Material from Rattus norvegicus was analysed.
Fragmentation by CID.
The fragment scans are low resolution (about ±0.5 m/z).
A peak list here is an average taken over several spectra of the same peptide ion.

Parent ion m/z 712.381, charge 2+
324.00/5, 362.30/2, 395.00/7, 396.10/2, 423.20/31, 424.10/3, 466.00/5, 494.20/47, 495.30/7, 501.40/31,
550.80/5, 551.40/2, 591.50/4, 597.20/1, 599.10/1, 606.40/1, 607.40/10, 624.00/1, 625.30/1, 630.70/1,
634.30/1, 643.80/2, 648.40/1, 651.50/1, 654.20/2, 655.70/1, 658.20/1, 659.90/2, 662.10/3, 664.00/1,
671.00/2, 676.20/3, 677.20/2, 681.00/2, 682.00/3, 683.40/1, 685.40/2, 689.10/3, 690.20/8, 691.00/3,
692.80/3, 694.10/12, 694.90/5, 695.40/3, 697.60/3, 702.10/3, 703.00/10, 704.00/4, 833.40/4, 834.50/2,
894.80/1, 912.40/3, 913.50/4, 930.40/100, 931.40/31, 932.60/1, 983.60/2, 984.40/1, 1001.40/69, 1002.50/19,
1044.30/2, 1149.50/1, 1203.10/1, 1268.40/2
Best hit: Q(-17.03)VLVAPGNAGTASAGK [confident, 99%]
Modifications: cyclisation to pyroglutamate on Q1
Peak labels: b3 = 324.00 | b4 = 423.20 | b4 13C = 424.10 | b5 = 494.20 | b5 13C = 495.30 | y12^2 = 501.40 | y13^2 = 550.80 | y14^2 = 607.40 | prec-18^2 = 703.00 | y11-18 = 912.40 | y11-17 = 913.50 | y11 = 930.40 | y11 13C = 931.40 | y12 = 1001.40 | y12 13C = 1002.50 | b13 = 1149.50